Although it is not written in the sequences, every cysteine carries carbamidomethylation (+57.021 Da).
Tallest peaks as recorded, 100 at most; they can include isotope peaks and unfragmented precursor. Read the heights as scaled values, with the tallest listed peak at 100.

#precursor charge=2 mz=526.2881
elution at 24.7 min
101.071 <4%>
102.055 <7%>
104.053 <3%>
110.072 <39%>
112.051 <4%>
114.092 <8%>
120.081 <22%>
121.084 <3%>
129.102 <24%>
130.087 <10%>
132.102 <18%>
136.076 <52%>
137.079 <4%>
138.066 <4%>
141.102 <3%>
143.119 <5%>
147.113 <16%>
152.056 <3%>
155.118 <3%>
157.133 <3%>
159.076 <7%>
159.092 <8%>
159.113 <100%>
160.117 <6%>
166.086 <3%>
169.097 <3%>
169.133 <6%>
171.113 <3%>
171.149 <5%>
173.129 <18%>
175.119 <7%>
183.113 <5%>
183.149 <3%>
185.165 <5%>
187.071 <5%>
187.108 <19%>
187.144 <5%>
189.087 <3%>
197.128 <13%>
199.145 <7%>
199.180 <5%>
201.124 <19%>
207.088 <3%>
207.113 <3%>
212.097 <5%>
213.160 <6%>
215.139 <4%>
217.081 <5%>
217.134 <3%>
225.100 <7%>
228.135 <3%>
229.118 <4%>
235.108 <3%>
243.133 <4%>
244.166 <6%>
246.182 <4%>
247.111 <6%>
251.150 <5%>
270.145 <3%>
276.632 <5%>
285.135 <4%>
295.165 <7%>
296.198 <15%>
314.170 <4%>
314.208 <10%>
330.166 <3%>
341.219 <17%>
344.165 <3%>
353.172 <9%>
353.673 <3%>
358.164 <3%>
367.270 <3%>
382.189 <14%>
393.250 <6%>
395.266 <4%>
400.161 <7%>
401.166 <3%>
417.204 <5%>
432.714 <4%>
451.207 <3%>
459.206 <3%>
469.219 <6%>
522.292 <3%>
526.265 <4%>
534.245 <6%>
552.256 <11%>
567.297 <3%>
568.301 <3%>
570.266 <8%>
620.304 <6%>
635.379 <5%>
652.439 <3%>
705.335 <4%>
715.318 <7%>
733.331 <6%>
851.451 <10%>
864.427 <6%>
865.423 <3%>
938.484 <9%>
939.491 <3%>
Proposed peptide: LSSELEFVK
Chance of being right: 99%
Chemical formula: C48H78N10O16 | Mass error: +1.8 ppm | Intensity explained: 21% | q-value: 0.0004 | From protein: Protein MLP1 (MLP1, Q02455) | Protein's organism: Saccharomyces cerevisiae | Order not shown by the fragments: S3-E4
Peaks accounted for: 102.055 [imm. E] | 120.081 [imm. F] | 121.084 [imm. F isotope] | 129.102 [y1-H2O] | 130.087 [y1-NH3] | 147.113 [y1] | 173.129 [a2] | 183.113 [b2-H2O] | 201.124 [b2] | 246.182 [y2] | 270.145 [b3-H2O] | 393.250 [y3] | 522.292 [y4] | 635.379 [y5] | 851.451 [y7] | 938.484 [y8] | 939.491 [y8 isotope]

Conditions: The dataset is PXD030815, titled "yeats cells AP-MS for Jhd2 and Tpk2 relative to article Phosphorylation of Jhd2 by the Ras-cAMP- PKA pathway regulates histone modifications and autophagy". Source species: Saccharomyces cerevisiae. Recorded for this sample: material: affinity-purified protein complexes from cell lysate; medium: YPD rich medium; time: grown to OD600 1.0; extract: anti-FLAG or IgG bead affinity purification, on-bead trypsin digest. Protein digestion was performed with trypsin. MS instrument: Q Exactive HF | fragmentation: HCD.